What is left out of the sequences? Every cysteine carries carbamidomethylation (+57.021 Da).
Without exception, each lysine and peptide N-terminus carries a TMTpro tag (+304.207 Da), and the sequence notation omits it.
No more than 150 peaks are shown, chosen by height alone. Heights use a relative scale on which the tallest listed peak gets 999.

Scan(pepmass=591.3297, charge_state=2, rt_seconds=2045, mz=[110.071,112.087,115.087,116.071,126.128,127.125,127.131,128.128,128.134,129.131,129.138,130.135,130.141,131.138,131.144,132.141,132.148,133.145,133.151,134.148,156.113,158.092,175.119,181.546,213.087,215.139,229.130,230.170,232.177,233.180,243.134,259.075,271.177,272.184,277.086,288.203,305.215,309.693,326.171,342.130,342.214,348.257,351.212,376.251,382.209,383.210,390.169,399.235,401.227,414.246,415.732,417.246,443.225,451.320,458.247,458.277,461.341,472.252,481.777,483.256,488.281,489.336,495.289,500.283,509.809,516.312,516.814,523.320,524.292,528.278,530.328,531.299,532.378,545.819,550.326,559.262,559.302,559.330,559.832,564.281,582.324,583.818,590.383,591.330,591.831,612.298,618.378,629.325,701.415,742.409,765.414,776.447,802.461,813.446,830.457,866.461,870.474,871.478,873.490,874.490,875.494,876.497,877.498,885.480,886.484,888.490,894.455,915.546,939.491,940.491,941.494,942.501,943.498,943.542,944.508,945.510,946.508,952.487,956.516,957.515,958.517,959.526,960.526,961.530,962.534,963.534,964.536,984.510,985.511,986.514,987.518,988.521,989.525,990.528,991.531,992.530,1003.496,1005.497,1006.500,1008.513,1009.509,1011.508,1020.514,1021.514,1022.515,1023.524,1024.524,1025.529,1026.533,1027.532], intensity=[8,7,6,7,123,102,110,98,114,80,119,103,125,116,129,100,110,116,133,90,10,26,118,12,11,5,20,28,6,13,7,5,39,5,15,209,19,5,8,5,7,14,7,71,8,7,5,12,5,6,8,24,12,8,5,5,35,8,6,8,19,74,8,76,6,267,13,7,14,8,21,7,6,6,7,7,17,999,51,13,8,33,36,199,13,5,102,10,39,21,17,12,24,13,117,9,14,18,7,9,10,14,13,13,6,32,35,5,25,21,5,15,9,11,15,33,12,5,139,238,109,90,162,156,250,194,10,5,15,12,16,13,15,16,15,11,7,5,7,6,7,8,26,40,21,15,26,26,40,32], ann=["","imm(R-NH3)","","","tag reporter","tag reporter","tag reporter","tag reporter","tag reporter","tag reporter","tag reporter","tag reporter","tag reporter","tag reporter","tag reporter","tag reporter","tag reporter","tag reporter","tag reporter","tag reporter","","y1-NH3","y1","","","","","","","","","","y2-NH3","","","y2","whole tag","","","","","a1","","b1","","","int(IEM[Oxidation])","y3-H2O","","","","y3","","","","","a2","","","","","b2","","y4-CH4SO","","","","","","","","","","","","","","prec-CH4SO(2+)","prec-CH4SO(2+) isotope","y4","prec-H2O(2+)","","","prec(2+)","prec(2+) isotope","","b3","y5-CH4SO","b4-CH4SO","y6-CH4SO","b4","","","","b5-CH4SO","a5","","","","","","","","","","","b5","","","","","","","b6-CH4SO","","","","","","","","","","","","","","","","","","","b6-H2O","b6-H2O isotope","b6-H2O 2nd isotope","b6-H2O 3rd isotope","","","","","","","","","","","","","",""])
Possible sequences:
#1 AIEM[Oxidation]ELR, 99%
Elemental formula: C44[13C]7H89N11[15N]2O16S; Calculated mass: 1180.6446 Da; Matched intensity: 60%; Bonds covered: 6 of 6; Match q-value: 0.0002; Organism: Mus musculus; Observed mass: 1180.645 Da; Order not shown by the fragments: none

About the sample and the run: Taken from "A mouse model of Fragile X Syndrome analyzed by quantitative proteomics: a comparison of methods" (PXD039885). The sample originates from Mus musculus. The digest was prepared with trypsin. The fragmentation method was HCD, and the measurements were made on Orbitrap Eclipse.